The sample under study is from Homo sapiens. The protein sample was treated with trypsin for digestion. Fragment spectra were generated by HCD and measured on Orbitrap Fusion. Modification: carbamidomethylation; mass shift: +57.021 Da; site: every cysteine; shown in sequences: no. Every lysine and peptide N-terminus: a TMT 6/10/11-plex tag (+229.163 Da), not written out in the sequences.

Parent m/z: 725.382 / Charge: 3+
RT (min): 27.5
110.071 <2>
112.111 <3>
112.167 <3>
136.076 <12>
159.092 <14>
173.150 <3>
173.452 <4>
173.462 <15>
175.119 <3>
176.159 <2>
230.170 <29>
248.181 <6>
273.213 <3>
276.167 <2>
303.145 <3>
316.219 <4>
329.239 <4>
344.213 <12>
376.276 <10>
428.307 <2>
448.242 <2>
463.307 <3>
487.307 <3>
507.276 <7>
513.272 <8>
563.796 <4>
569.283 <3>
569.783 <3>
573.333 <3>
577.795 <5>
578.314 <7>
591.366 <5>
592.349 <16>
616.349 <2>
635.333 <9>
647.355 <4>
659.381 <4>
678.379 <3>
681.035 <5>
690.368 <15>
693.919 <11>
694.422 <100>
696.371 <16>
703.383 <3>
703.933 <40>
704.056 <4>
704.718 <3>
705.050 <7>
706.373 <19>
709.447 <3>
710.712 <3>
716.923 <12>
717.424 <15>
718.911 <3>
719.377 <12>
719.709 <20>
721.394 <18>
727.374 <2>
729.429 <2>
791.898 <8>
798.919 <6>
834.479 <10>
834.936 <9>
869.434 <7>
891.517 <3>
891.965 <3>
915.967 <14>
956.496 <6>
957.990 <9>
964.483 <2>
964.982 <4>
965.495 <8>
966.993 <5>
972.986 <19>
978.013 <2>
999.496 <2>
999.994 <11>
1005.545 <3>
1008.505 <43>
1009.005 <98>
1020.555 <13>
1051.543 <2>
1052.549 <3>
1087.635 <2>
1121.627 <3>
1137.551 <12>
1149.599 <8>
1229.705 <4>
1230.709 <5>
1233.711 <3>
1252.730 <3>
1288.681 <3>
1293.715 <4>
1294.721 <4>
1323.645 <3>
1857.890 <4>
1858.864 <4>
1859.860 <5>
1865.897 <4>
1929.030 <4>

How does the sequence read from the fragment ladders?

Precursor at m/z 725.382 and 3+, hence neutral mass 2173.124 Da.

Reading from the C-terminal end, the y series starts at water plus a proton (19.018):
y 592.349: +573.331 = a gap of unknown composition
y 721.394: +129.045 = E
y 834.479: +113.085 = L/I
y 1020.555: +186.076 = W
y 1149.599: +129.044 = E
MH+ minus the last y ion: 1024.53 = a gap of unknown composition

b ladder, read from the N-terminal end, beginning with a proton (1.007):
b1 344.213: +343.206 = N with the terminal +229.16
b2 507.276: +163.063 = Y
b3 578.314: +71.038 = A
b4 635.333: +57.019 = G
b5 706.373: +71.040 = A
b6 869.434: +163.061 = Y

The complement of y 1149.599 lies 156.11 from b 869.434: R

The steps fix NYAGAYREWLE[573.331], where a mass stands for residues that they leave open. Leu and Ile weigh the same, so both are written L.

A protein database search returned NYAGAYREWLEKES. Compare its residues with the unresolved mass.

Gap 573.331 -> K(tmt)ES (573.333)
Peptide mass: 2173.121 Da (calculated).

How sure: very high
Peak identities: [(136.076, "Imm-Y"), (159.092, "Imm-W"), (230.170, "cleaved tag"), (316.219, "a(1)"), (344.213, "b(1)"), (507.276, "b(2)"), (513.272, "b(7)++"), (569.283, "b(8)-NH3++"), (569.783, "b(8)-NH3++ isotope"), (577.795, "b(8)++"), (578.314, "b(3)"), (592.349, "y(3)"), (616.349, "EKE internal"), (635.333, "b(4)"), (678.379, "a(5)"), (703.383, "y(4)-H2O"), (706.373, "b(5)"), (719.377, "prec-H2O+++"), (719.709, "prec-NH3+++"), (721.394, "y(4)"), (727.374, "b(10)++"), (791.898, "b(11)++"), (798.919, "y(11)++"), (834.479, "y(5)"), (869.434, "b(6)"), (915.967, "y(13)++"), (1008.505, "b(7)-NH3"), (1020.555, "y(6)"), (1137.551, "b(8)-NH3"), (1149.599, "y(7)"), (1288.681, "y(8)-NH3"), (1323.645, "b(9)-NH3")]